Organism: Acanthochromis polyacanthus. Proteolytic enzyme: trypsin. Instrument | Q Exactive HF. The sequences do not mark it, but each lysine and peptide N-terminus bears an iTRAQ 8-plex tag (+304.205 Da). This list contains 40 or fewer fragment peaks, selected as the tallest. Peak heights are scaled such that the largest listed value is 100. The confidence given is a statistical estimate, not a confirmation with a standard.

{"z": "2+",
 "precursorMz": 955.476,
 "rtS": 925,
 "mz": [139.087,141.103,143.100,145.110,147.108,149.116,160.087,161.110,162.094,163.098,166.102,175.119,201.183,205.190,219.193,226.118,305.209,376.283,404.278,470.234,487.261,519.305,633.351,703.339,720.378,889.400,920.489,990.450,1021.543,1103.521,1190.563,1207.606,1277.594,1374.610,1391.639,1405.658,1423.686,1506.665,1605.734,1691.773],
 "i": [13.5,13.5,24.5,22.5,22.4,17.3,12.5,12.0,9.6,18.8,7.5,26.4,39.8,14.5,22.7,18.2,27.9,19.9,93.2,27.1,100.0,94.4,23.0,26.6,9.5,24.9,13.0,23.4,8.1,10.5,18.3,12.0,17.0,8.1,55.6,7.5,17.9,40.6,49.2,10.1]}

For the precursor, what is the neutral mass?
In daltons, 1908.937, from (m/z − 1.00728) × 2.

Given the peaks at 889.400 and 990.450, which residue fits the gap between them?
The gap is 101.050, which matches threonine (T), residue mass 101.048.

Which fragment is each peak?
175.119 is y1+ | 487.261 is y4+ | 703.339 is y6+ | 889.400 is y8+ | 990.450 is y9+ | 1103.521 is y10+ | 1190.563 is y11+ | 1277.594 is y12+ | 1391.639 is y13+ | 1506.665 is y14+ | 404.278 is b1+ | 519.305 is b2+ | 633.351 is b3+ | 720.378 is b4+ | 920.489 is b6+ | 1021.543 is b7+ | 1207.606 is b9+ | 1423.686 is b11+ | 470.234 is y4-NH3+ | 1374.610 is y13-NH3+ | 1405.658 is b11-H2O+ | 376.283 is a1+ | 226.118 is internal-PQ

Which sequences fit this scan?
VDNSSLTGESEPQSR (confidence 0.99)

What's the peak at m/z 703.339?
The m/z 703.339 peak is y6+, meaning the last 6 residues (SEPQSR), charge 1+.